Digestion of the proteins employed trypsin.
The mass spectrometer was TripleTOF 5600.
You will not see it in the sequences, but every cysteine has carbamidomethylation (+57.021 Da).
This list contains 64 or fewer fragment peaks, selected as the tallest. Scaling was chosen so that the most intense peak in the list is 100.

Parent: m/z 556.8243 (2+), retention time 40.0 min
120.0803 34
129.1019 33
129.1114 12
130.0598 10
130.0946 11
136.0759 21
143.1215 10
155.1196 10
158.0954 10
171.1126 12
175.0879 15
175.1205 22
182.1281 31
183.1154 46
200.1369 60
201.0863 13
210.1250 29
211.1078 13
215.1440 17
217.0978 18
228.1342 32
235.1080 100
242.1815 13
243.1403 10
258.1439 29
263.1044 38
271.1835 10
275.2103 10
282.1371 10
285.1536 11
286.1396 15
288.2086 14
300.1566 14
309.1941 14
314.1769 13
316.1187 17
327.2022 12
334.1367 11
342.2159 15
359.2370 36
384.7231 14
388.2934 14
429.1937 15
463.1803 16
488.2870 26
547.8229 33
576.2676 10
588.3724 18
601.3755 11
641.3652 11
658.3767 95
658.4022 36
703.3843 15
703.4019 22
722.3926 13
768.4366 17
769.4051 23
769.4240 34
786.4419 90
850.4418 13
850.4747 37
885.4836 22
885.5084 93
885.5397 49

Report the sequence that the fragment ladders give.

Since the precursor at m/z 556.8243 has charge 2+, its neutral mass is 1111.634 Da.

Starting from water plus a proton (19.018), the y series reads from the C-terminus:
y1 175.1205: +156.1027 = R
y2 288.2086: +113.0881 = L/I
y3 359.2370: +71.0284 = A
y4 488.2870: +129.0500 = E
y5 601.3755: +113.0885 = L/I
y7 786.4419: +185.0664 = a gap that may be A + N, or G + Q (this step gives no order)
y8 885.5084: +99.0665 = V
From the last y ion up to MH+: 227.13 = a gap that may be A + R, or L/I + N, or Q + V (this step gives no order)

The b ions, taken from the N-terminus, build up from a proton (1.007):
b2 228.1342: +227.1269 = a gap that may be A + R, or L/I + N, or Q + V (this step gives no order)
b3 327.2022: +99.0680 = V

Putting the steps together: <gap 227.1269>V<gap 185.0664>LEALR. This is not a full sequence. I and L are not distinguished.

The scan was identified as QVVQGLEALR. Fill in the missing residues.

The gap of 227.1269 is QV, calculated 227.127.
The gap of 185.0664 is QG, calculated 185.080.
Total: 1111.635 Da calculated, 1111.634 Da from the precursor.

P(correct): 0.99
Ions assigned: y1 at 175.1205, y2 at 288.2086, y3 at 359.2370, y4 at 488.2870, y5 at 601.3755, y6 at 658.3767, y7 at 786.4419, y8 at 885.5084, b2 at 228.1342, b3 at 327.2022, y1-17 at 158.0954, y3-17 at 342.2159, y6-17 at 641.3652, y7-18 at 768.4366, y7-17 at 769.4240, y7-18^2 at 384.7231, b2-18 at 210.1250, b2-17 at 211.1078, b3-18 at 309.1941, a2 at 200.1369, prec-18^2 at 547.8229, int. GL at 171.1126, int. EA at 201.0863, int. VQG at 285.1536, int. GLE at 300.1566